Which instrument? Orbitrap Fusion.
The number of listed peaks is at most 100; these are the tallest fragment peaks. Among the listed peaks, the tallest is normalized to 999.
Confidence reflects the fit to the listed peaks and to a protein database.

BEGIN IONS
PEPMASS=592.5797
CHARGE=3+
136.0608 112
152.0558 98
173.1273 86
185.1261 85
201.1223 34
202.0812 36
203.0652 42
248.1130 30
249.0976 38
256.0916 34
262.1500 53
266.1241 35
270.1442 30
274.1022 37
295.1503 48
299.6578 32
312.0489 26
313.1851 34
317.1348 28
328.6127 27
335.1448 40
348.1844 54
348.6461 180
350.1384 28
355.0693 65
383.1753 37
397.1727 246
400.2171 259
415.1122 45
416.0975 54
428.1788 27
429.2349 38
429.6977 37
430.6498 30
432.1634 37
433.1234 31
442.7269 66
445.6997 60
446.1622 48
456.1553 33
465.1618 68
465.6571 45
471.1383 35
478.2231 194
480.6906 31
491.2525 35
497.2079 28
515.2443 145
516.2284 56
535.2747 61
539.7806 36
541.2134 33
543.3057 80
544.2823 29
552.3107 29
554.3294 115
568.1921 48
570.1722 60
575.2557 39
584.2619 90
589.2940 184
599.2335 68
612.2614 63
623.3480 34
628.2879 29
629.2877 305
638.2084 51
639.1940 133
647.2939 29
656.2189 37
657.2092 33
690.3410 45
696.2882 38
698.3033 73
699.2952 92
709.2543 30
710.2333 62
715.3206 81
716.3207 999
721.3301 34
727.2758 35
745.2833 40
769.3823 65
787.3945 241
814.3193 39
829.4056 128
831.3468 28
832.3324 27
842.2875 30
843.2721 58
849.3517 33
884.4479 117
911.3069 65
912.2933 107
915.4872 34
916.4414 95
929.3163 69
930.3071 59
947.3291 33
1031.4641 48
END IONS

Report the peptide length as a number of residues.
16 residues.

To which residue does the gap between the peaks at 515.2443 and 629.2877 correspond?
The residue mass of asparagine (N) is 114.0429, which matches the gap of 114.0434.

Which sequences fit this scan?
1) QHS[Phospho]PGSADSLSNDSQR[Label:13C(6)15N(4)]: 99%

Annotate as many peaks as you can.
y6 = 716.3207, y5 = 629.2877, y3 = 400.2171, y4 = 515.2443, y7 = 829.4056, y8 = 916.4414, y6-NH3 = 699.2952, internal SL-CO = 173.1273, y1 = 185.1261, y6-H2O = 698.3033, b9-H2O = 929.3163, b9-H2O 2+ = 465.1618, y5-NH3 = 612.2614, b5-NH3 = 570.1722, b9-NH3 = 930.3071, b8-NH3 = 843.2721, y9 2+ = 516.2284, b3-NH3 = 416.0975, y9 = 1031.4641, b3-H2O = 415.1122, b9-NH3 2+ = 465.6571, internal DS = 203.0652, b3-H3PO4 = 335.1448, b2-NH3 = 249.0976, internal SAD = 274.1022, b6-H2O = 656.2189, internal SN = 202.0812, b2 = 266.1241, internal SL = 201.1223, internal SAD-H2O = 256.0916, y2 = 313.1851, b6-NH3 = 657.2092, b9-H3PO4 = 849.3517, b9 = 947.3291, b3 = 433.1234, b8-H2O = 842.2875, b2-H2O = 248.1130, b8 2+ = 430.6498, b7-H3PO4 = 647.2939, internal PGSAD = 428.1788, b6-H2O 2+ = 328.6127

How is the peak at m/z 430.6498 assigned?
The peak at m/z 430.6498 is assigned to b8 2+, which represents the first 8 residues (QHSPGSAD), charge 2+.

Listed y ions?
y1, y2, y3, y4, y5, y6, y7, y8 and y9.